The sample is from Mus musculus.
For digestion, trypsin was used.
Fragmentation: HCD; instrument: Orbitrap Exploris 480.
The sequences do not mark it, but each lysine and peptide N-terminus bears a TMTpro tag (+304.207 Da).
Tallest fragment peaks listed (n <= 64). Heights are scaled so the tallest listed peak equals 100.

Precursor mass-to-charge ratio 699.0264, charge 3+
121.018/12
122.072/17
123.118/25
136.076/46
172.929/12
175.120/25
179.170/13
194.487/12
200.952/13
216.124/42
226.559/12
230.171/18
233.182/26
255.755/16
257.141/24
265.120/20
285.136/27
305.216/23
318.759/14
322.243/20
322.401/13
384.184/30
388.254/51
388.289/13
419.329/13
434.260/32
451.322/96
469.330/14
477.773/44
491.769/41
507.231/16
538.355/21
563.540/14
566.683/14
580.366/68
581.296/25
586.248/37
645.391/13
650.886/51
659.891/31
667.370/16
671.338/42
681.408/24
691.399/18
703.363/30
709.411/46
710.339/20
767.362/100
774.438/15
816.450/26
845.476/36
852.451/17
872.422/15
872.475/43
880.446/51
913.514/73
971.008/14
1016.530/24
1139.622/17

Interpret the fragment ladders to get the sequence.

The precursor sits at m/z 699.0264 with charge 3+, so the neutral mass is 2094.057 Da.

y series, read from the C-terminus, beginning at water plus a proton (19.018):
y1 451.322: +432.304 = K(+304.21)
y2 580.366: +129.044 = E
y3 709.411: +129.045 = E
y4 872.475: +163.064 = Y
Gap between the last y ion and the whole peptide (MH+): 1222.59 = residues left unassigned

b ions read from the N-terminal end; the starting point is a proton (1.007):
b1 434.260: +433.253 = E with the terminal +304.21
b2 581.296: +147.036 = M(+15.99)
b3 710.339: +129.043 = E
b4 767.362: +57.023 = G
b5 880.446: +113.084 = L/I

b 880.446 plus y 872.475 differs from the neutral mass plus two protons by 343.15 = residues left unassigned

Putting the steps together: EM(ox)EGL[gap 343.15]YEEK. This is not a full sequence. L = Leu or Ile.

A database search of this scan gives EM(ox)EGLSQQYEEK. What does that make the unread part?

SQQ weighs 343.149, for the gap of 343.15.
Whole peptide: calculated 2094.044 Da, measured 2094.057.

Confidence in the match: secure
Peak annotations: b4 = 767.362; y1 = 451.322; y2 = 580.366; b5 = 880.446; imm. Y = 136.076; y3 = 709.411; y4 = 872.475; y5-H2O 2+ = 491.769; b1 = 434.260; b4-CH4SO = 703.363; b5-CH4SO = 816.450; b2 = 581.296; intact tag = 305.216; b3 = 710.339; y3-H2O = 691.399; a5 = 852.451